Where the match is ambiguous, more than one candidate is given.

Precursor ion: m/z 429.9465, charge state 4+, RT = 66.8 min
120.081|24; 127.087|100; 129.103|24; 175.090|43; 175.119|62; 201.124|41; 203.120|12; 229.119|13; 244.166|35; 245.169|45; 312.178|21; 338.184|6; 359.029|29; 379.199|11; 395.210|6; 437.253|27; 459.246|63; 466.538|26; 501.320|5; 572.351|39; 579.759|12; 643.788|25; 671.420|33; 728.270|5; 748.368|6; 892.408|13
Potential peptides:
1. AMVEAGHEIC(cam)SHGYR, probability 0.90
Modifications: carbamidomethylation on C10 | Molecular formula: C71H109N23O23S2 | Theoretical neutral mass: 1715.7508 Da | Precursor mass error: +3.5 ppm | Explained intensity: 22% | Protein's organism: Pseudomonas putida
Marked peaks:
175.119	y1+
175.090	a2+
643.788	y11++
892.408	y7+
579.759	y9++
338.184	y2+

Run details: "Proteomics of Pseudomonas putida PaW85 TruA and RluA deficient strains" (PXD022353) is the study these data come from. Origin (species): Pseudomonas putida KT2440. Conditions of this sample: strain: PaW85 (KT2440 isogenic); material: whole cells; genotype: truA deletion; medium: M9 glucose + casamino acids; time: mid-log phase. The enzyme used for digestion was trypsin. Mass spectrometer: LTQ Orbitrap XL.